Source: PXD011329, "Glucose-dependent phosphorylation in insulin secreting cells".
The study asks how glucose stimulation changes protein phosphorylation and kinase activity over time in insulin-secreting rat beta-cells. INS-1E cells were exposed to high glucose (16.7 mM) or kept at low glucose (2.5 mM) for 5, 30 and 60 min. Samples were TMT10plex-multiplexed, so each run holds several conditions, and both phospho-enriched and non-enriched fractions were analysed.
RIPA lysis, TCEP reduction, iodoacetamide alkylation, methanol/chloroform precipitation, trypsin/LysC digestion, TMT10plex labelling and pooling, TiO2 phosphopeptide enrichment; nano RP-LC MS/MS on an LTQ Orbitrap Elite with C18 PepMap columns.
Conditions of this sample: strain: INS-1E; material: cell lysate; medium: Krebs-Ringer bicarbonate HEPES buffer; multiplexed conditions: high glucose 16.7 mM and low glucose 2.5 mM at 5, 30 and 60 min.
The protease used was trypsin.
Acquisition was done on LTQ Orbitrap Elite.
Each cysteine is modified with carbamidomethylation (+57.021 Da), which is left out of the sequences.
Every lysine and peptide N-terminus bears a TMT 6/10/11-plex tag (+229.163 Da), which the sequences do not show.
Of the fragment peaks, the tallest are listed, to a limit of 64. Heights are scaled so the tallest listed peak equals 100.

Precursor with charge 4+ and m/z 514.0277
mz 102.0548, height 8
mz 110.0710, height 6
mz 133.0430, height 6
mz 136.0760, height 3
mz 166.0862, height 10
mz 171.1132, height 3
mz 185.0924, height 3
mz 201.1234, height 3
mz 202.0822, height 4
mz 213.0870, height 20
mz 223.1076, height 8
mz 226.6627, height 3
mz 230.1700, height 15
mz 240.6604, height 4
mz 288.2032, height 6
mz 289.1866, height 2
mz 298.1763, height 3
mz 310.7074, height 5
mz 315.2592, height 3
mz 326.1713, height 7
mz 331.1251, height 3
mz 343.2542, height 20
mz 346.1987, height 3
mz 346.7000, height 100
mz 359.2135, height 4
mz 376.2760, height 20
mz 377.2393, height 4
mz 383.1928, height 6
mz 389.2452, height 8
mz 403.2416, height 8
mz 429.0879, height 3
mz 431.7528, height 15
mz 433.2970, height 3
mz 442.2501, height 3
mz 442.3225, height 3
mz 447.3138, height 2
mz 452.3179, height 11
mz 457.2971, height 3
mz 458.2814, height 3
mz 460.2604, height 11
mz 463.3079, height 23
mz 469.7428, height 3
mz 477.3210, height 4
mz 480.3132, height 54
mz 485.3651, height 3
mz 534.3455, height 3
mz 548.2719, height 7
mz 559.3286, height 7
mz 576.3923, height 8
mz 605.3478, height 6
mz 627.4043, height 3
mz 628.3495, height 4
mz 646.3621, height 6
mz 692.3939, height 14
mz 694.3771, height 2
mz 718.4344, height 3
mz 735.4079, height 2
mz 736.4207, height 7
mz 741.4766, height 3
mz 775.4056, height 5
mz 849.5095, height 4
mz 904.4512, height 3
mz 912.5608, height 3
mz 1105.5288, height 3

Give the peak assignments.
mz,ion
102.0548,imm(E)
133.0430,imm(C(cam))
230.1700,tag ion
331.1251,int ESN
359.2135,b(1)
376.2760,y(1)
442.2501,b(2)-H2O
460.2604,b(2)
463.3079,y(2)
559.3286,b(3)
576.3923,y(3)
628.3495,b(4)-H2O
646.3621,b(4)
736.4207,y(4)
775.4056,b(5)
849.5095,y(5)
904.4512,b(6)
1105.5288,b(8)

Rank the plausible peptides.
ETVSEESNVLCLSK [very high]

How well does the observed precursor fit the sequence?
The error is +0.1 ppm relative to the theoretical m/z of 514.0276.

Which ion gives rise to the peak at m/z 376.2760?
m/z: 376.2760 | Ion: y(1) | Description: the last residue (K), charge 1+